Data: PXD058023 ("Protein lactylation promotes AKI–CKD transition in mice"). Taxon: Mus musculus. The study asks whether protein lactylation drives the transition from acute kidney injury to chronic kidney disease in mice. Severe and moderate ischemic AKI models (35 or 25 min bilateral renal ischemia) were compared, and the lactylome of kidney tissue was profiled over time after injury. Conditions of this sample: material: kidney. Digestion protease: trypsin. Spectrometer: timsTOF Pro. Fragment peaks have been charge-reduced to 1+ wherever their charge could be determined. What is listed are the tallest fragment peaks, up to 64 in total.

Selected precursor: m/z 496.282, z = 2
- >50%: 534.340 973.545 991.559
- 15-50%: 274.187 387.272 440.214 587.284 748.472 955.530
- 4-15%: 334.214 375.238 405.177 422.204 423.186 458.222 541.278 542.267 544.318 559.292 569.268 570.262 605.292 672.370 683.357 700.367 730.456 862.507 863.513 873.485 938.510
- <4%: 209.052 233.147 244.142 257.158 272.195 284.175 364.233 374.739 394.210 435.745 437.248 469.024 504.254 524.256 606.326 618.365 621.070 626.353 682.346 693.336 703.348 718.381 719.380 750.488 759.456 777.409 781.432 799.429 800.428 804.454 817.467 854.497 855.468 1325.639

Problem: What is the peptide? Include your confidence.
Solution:
1) ENK(+86.04)FIVR (prob. 90%)

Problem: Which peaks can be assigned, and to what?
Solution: {"y2": 274.187, "y3": 387.272, "y4": 534.340, "y5": 748.472, "y5²⁺": 374.739, "y6": 862.507, "b3": 458.222, "b4": 605.292, "b5": 718.381, "y2-NH3": 257.158, "b3-H2O": 440.214, "b4-H2O": 587.284, "b5-H2O": 700.367, "b6-H2O": 799.429, "b6-NH3": 800.428, "parent": 991.559}

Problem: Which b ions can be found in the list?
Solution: b3, b4 and b5.

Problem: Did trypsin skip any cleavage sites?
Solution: None were missed.

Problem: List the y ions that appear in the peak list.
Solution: y2, y3, y4, y5 and y6.

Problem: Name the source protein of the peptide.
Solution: V-type proton ATPase subunit C 1 (Atp6v1c1, Q9Z1G3), residues 243 to 249 (not unique: other genes encoding it, 1).